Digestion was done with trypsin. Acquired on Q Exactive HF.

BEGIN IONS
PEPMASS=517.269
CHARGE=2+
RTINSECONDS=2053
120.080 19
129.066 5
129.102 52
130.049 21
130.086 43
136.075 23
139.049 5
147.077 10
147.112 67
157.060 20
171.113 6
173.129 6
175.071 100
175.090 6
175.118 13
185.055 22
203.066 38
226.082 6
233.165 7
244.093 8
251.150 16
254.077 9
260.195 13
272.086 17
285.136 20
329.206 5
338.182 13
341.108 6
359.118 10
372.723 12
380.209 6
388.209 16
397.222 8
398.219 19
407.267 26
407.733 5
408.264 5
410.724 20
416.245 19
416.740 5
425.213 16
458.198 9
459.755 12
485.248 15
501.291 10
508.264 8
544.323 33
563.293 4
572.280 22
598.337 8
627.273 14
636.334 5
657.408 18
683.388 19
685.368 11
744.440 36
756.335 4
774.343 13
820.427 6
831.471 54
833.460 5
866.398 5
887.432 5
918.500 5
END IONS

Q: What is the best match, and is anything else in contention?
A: DSSSLHFIK
P(correct): 99%

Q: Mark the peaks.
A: {"120.08": "imm. F", "129.10": "y1-H2O", "130.09": "y1-NH3", "147.11": "y1", "175.07": "a2", "185.06": "b2-H2O", "203.07": "b2", "251.15": "int(LH)", "260.20": "y2", "272.09": "b3-H2O", "285.14": "int(HF)", "329.21": "y5²⁺", "338.18": "int(SLH)", "359.12": "b4-H2O", "372.72": "y6²⁺", "398.22": "int(LHF)", "407.27": "y3", "425.21": "int(SSLH)", "459.76": "y8²⁺", "485.25": "int(SLHF)", "508.26": "parent-H2O²⁺", "544.32": "y4", "627.27": "b6", "657.41": "y5", "744.44": "y6", "756.34": "b7-H2O", "774.34": "b7", "831.47": "y7", "887.43": "b8", "918.50": "y8"}

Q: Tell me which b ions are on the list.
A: b2, b6, b7 and b8.

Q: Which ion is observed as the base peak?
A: Identity of m/z 175.071: a2 - the first 2 residues (DS), charge 1+, minus CO.

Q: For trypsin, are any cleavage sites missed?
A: No missed sites.